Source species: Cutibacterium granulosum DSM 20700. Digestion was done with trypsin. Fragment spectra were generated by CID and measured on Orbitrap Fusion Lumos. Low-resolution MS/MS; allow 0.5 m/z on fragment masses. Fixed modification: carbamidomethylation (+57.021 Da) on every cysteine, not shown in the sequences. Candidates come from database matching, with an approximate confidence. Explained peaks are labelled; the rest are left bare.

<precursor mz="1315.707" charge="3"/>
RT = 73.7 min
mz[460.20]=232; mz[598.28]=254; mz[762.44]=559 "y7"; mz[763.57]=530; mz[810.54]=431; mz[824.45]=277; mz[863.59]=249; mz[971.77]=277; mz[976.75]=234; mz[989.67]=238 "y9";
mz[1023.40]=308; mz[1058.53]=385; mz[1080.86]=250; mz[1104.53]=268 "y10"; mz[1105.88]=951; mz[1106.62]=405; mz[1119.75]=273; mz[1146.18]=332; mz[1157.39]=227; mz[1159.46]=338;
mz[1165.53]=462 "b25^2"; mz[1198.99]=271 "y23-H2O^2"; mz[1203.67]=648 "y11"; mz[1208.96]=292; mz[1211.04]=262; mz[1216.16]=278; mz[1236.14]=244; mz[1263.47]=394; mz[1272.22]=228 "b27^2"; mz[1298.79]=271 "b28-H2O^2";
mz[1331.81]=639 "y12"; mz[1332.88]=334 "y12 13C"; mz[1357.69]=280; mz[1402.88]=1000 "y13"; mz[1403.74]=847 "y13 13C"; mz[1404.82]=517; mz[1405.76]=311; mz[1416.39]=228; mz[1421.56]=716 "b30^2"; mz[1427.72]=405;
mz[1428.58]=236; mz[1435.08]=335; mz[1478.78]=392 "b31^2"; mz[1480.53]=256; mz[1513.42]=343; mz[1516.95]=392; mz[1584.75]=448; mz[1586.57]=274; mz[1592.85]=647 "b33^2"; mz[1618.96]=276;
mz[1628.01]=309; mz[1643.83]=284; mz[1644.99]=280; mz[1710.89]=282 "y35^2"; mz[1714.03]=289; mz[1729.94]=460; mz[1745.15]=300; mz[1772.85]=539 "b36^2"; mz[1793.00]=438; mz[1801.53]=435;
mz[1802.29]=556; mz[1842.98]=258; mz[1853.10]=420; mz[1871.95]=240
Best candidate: VNVVLAGGGTAGHTSPLIATAQ(deam)QLATIAQVDQVSCIGTPK
Probability: 0.25
Other possibilities: VNVVLAGGGTAGHTSPLIATAQQ(deam)LATIAQVDQVSCIGTPK (0.25); VNVVLAGGGTAGHTSPLIATAQQLATIAQ(deam)VDQVSCIGTPK (0.15); anything else (0.35)
These differ only in where the modification sits.